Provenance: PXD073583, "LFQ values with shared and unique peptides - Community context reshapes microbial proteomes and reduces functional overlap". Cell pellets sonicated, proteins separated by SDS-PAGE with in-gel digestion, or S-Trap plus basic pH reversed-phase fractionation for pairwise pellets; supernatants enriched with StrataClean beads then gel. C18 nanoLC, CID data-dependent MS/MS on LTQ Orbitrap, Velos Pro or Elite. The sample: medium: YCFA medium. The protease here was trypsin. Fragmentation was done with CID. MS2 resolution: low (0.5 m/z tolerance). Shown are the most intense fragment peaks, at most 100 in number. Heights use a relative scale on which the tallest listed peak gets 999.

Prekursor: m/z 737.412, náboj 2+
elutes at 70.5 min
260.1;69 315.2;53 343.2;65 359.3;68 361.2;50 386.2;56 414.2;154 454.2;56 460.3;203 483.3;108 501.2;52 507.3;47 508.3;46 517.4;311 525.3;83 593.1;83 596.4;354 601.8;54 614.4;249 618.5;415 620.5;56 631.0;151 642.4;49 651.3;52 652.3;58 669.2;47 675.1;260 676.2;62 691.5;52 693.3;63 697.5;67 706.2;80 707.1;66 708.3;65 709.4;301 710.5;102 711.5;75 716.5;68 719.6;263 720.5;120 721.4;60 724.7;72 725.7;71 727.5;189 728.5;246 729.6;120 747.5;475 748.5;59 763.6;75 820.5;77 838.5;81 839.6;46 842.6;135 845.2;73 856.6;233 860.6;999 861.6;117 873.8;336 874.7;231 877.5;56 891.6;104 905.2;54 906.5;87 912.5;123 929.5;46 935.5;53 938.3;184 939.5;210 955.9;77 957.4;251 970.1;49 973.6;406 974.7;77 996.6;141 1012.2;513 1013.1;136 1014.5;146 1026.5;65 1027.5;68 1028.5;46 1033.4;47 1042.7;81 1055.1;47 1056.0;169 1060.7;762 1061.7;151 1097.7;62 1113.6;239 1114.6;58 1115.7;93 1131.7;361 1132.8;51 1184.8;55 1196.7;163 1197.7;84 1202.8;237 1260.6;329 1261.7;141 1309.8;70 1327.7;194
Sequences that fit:
1. N[Deamidated]GVAASLLETGTVLK 0.99
Modifications: deamidation on N1
Elemental formula: C64H112N16O23
Fragment assignments: 260.1: y2, 359.3: y3, 460.3: y4, 517.4: y5, 618.5: y6, 747.5: y7, 860.6: y8, 973.6: y9, 1060.7: y10, 1131.7: y11, 1202.8: y12, 343.2: b4, 414.2: b5, 501.2: b6, 614.4: b7, 727.5: b8, 856.6: b9, 1014.5: b11, 1115.7: b12, 1327.7: b14, 842.6: y8-H2O, 1042.7: y10-H2O, 1184.8: y12-H2O, 593.1: y12-H2O²⁺, 483.3: b6-H2O, 596.4: b7-H2O, 709.4: b8-H2O, 838.5: b9-H2O, 939.5: b10-H2O, 996.6: b11-H2O, 1097.7: b12-H2O, 1196.7: b13-H2O, 1309.8: b14-H2O, 315.2: a4, 386.2: a5, 929.5: a10, 728.5: p-H2O²⁺, 710.5: b8-H2O iso1, 748.5: y7 iso1, 839.6: b9-H2O iso1, 861.6: y8 iso1, 974.7: y9 iso1, 1061.7: y10 iso1, 1132.8: y11 iso1